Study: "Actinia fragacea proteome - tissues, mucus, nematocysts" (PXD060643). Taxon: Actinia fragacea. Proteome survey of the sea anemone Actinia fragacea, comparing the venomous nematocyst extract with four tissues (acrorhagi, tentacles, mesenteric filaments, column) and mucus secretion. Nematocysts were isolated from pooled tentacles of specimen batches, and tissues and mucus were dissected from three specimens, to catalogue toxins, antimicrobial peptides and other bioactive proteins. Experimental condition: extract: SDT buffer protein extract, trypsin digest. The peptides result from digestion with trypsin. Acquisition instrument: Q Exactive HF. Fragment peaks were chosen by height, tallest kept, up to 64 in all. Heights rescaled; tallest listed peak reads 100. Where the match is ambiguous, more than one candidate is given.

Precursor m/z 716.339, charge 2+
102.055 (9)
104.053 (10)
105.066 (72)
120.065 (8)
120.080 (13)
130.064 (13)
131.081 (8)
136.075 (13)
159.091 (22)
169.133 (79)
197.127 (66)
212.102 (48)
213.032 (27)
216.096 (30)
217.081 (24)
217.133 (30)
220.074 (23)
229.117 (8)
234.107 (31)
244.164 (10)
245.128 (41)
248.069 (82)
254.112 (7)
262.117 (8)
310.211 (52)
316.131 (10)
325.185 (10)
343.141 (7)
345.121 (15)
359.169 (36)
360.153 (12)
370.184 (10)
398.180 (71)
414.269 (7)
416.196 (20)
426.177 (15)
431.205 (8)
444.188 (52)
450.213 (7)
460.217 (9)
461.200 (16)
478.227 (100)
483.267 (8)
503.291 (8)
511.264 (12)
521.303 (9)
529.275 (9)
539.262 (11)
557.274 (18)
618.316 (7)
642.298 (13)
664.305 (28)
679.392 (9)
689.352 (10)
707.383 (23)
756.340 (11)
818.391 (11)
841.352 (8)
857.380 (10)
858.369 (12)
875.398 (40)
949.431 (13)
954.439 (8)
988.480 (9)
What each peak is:
120.065 → y1 +T
234.107 → y2 +N
478.227 → y4 +PF
664.305 → y5 +W
875.398 → y7 +PN
988.480 → y8 +L
248.069 → b2 +SC[+57.0215]
345.121 → b3 +P
444.188 → b4 +V
557.274 → b5 +L
954.439 → b8 +PNW
102.055 → y1-H2O
216.096 → y2-H2O
217.081 → y2-NH3
460.217 → y4-H2O
461.200 → y4-NH3
858.369 → y7-NH3
426.177 → b4-H2O
539.262 → b5-H2O
220.074 → a2
416.196 → a4
529.275 → a5
169.133 → internal PV-CO
197.127 → internal PV
212.102 → internal PN
217.133 → internal PF-CO
245.128 → internal PF
262.117 → internal FN
310.211 → internal PVL
325.185 → internal LPN
359.169 → internal PFN
398.180 → internal PNW
431.205 → internal WPF
511.264 → internal LPNW
521.303 → internal PVLPN
642.298 → internal PNWPF
707.383 → internal PVLPNW
756.340 → internal PNWPFN
120.080 → immonium F
159.091 → immonium W
First choice: SC[+57.0215]PVLPNWPFNT, firm, 99%
PTMs: carbamidomethylation on C2; Calculated mass: 1430.6653 Da; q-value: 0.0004; Neutral mass: 1430.663 Da; Specificity: one end was not made by the enzyme; Stretches of unproven order: S1-C2, P6-N7, P9-F10